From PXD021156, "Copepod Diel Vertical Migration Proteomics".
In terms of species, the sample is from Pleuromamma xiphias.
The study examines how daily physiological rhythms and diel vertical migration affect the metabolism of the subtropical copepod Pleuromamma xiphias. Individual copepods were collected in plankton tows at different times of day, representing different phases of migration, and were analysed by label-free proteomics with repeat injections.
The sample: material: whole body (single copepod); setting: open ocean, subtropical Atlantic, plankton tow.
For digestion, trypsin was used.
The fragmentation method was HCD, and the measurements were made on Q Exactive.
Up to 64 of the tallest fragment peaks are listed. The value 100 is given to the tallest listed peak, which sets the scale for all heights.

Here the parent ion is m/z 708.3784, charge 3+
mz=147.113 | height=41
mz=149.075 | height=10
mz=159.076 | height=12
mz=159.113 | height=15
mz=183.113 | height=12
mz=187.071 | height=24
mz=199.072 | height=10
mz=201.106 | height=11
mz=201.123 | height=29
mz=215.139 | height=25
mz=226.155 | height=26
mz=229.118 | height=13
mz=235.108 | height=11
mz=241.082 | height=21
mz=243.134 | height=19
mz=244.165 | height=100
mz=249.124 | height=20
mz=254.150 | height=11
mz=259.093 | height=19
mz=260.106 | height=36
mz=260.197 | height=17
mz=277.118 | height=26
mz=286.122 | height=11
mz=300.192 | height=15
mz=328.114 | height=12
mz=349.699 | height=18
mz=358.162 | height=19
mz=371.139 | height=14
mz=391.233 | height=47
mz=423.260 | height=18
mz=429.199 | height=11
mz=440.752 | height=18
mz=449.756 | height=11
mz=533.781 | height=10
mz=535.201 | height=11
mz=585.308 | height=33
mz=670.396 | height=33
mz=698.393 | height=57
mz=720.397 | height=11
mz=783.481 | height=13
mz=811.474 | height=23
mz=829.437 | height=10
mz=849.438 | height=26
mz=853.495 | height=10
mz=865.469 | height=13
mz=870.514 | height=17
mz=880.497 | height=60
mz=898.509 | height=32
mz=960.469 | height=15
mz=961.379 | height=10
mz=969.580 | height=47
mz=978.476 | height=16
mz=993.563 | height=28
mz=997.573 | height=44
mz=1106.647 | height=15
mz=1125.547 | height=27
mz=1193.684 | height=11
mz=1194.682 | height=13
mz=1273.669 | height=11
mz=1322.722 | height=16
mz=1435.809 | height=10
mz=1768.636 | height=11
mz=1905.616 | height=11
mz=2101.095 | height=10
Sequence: no confident match
Observed mass: 2122.113 Da